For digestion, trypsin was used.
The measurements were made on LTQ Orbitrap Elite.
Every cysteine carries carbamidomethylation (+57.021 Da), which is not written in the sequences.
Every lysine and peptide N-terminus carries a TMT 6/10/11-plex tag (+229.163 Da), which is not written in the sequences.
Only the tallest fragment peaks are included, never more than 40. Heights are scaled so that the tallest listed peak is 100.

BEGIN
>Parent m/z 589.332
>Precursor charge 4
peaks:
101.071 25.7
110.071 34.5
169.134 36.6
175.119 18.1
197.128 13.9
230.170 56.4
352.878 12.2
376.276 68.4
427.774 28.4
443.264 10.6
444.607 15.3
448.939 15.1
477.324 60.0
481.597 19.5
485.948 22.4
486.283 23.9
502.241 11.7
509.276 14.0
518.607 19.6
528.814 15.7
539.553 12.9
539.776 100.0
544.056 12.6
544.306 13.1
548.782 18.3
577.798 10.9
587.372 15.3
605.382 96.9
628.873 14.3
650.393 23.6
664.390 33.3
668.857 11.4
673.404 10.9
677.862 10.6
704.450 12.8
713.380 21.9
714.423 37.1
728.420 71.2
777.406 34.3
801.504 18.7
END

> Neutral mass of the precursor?
First m/z − 1.00728, then × 4: 2353.299 Da.

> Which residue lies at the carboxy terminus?
Lysine, K.

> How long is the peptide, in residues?
14 amino acid residues.

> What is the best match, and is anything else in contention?
* KS[+79.9663]REDLSAQPVQTK - confident

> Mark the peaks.
605.382 (y3) | 728.420 (b9-H3PO4++) | 376.276 (y1) | 477.324 (y2) | 230.170 (whole tag) | 169.134 (PV-CO internal) | 777.406 (b9++) | 664.390 (b8-H3PO4++) | 101.071 (Imm-Q) | 713.380 (b8++) | 518.607 (b9+++) | 801.504 (y5) | 528.814 (b5-H3PO4++) | 587.372 (y3-H2O) | 628.873 (b7-H3PO4++) | 197.128 (PV internal) | 704.450 (y4) | 668.857 (b7-H2O++) | 577.798 (b5++) | 677.862 (b7++)